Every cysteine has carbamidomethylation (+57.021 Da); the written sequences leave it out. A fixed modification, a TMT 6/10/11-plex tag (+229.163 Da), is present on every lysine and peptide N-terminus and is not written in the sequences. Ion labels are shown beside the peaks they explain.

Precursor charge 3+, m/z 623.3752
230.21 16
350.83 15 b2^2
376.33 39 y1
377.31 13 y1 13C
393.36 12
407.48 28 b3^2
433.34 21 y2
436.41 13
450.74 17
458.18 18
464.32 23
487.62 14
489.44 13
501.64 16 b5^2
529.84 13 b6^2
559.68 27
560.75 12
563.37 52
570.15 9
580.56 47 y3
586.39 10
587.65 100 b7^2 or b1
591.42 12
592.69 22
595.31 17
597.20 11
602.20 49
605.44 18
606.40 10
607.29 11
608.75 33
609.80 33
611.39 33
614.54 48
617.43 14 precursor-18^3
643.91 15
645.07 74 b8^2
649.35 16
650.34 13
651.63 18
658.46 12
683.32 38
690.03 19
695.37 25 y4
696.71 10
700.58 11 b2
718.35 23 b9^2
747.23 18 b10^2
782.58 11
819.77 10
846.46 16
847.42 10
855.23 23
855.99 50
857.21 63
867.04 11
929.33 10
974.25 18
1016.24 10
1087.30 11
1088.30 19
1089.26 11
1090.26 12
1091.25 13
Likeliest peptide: KLLSTGDDFGK
Assignment confidence: 99%
Mass error: +0.8 ppm; Intensity explained: 32%; Backbone bonds with an ion: 8 of 10; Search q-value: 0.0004; Taxon: Homo sapiens; Observed mass: 1867.104 Da

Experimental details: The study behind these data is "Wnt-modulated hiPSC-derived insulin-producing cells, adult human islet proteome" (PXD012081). The sample originates from Homo sapiens. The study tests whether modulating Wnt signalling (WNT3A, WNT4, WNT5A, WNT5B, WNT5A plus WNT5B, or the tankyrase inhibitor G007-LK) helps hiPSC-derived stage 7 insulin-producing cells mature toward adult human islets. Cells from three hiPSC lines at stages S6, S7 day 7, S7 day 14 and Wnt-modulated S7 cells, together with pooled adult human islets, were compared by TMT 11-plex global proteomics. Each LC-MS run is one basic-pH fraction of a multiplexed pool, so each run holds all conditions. Experimental condition: run type: fraction series; material: hiPSC-derived pancreatic endocrine cells and adult pancreatic islets (mixed in TMT pool); extract: basic pH reversed-phase peptide fraction. Digestion enzyme: trypsin. The instrument was Orbitrap Fusion, and the fragmentation method was CID. Fragment masses are of low resolution, good to about 0.5 m/z.